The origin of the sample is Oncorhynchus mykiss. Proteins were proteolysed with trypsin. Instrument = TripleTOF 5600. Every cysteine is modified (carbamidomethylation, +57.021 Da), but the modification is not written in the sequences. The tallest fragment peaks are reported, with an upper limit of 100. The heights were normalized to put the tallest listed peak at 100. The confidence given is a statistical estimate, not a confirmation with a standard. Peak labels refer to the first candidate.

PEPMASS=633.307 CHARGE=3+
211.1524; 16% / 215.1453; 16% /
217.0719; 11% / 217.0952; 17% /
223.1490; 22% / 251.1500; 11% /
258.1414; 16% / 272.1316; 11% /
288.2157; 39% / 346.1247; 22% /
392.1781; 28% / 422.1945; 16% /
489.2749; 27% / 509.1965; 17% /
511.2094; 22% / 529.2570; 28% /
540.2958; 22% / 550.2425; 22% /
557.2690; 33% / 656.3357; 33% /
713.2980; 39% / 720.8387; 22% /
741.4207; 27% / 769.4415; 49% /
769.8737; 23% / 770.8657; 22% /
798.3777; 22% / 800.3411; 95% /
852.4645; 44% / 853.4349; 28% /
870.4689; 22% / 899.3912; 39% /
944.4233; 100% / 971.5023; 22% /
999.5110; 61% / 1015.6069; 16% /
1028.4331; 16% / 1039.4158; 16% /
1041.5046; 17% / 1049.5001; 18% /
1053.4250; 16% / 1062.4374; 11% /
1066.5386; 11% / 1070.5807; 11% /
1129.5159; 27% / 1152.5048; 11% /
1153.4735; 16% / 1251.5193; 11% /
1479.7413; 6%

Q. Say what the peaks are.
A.
  272.1316 b2
  550.2425 y4
  557.2690 b5
  656.3357 b6
  713.2980 y5
  800.3411 y6
  852.4645 b8-18
  853.4349 b8-17
  870.4689 b8
  899.3912 y7
  999.5110 b9
  1028.4331 y8
  1129.5159 y9

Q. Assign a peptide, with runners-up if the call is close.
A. RDVEGVITEVSYQCSR, high

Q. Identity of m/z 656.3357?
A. m/z 656.3357 is assigned as b6, that is, the first 6 residues (RDVEGV), charge 1+.

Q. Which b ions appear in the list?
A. b2, b5, b6, b8 and b9.

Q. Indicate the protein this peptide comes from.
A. Sushi domain-containing protein (A0A8C7VF46), residues 855 to 870 (shared; other genes: 9).